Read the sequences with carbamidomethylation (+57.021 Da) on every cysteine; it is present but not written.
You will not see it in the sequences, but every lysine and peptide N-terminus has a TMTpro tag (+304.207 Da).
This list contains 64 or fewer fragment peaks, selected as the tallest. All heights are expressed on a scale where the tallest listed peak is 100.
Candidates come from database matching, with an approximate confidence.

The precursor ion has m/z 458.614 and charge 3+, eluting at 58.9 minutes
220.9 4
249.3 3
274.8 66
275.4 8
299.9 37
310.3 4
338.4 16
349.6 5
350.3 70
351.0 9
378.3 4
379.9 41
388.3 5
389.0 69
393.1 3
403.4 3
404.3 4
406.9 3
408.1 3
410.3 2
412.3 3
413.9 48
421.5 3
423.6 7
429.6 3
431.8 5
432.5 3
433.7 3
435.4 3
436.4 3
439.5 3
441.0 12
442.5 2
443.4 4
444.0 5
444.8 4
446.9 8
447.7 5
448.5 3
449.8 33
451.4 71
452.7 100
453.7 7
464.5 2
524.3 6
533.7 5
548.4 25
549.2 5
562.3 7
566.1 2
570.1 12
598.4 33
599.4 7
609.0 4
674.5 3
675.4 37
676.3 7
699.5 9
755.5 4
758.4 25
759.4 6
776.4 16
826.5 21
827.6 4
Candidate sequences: {"GEAITFK": 0.98}
Formula: C51[13C]14H106N10[15N]4O17; Calculated monoisotopic mass: 1372.8211 Da; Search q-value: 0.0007; Species: Homo sapiens
Fragment ions:
y2++ 299.9
b4++ 338.4
y3++ 350.3
b5-H2O++ 379.9
b5++ 389.0
y4++ 406.9
y1 451.4
parent-H2O+++ 452.7
b3 562.3
y2 598.4
y2 isotope 599.4
b4 675.4
b4 isotope 676.3
y3 699.5
b5-H2O 758.4
b5-H2O isotope 759.4
b5 776.4

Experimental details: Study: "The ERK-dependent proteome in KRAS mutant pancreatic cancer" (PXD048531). Biological source: Homo sapiens. Recorded for this sample: material: cultured cells; health: pancreatic ductal adenocarcinoma (KRAS mutant); extract: total peptides (global proteome); multiplexed conditions: SCH772984 1 uM vs vehicle (DMSO), 1 h and 24 h; fraction: 8. Peptides were generated by digestion with trypsin. Spectra were recorded on Orbitrap Fusion Lumos using CID fragmentation. MS2 resolution: low (0.5 m/z tolerance).